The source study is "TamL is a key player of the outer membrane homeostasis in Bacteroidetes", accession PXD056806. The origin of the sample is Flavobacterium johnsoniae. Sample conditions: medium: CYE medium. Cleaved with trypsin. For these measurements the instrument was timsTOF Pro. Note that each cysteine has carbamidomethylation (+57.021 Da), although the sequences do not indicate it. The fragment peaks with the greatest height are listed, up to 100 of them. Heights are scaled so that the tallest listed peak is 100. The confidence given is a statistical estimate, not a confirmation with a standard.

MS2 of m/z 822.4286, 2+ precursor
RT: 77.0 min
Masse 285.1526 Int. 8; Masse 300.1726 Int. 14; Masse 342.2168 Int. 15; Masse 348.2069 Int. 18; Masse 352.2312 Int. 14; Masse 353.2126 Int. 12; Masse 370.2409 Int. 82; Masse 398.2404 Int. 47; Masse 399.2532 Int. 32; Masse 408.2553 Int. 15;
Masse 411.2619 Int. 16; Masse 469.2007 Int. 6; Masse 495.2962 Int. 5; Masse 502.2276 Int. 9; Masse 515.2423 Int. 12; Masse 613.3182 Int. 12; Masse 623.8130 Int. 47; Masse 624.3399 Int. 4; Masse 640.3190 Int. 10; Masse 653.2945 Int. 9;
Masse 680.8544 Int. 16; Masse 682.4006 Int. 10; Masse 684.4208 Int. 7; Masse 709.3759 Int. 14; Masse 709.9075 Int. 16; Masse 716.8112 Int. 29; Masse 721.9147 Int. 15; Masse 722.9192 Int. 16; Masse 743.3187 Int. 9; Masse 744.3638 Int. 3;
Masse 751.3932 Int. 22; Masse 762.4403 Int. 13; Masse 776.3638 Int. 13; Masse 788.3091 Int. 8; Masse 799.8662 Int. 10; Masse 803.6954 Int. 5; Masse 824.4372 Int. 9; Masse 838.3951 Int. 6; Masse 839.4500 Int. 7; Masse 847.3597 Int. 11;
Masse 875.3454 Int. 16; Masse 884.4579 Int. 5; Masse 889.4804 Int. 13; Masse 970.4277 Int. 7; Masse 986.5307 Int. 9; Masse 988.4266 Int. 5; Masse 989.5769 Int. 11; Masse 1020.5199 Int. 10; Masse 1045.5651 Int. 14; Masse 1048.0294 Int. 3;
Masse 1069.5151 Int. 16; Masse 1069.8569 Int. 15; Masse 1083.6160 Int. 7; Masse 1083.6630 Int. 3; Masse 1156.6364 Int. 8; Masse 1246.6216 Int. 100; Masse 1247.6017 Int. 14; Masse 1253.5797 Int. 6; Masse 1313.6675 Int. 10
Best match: VGAGIPEMQWDSILK
Probability correct: 90%
Formula: C74H118N18O22S; Explained intensity: 29%; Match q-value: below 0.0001; Observed mass: 1642.843 Da; Order not fixed by the main ion series: V1-G4, Q9-W10, D11-K15
Peak assignments: y10+ at 1246.6216, y10++ at 623.8130, b5+ at 398.2404, b10+ at 1069.5151, y7+ at 889.4804, y8+ at 1020.5199, WDSI internal at 502.2276, b4+ at 285.1526, b6+ at 495.2962, b7+ at 624.3399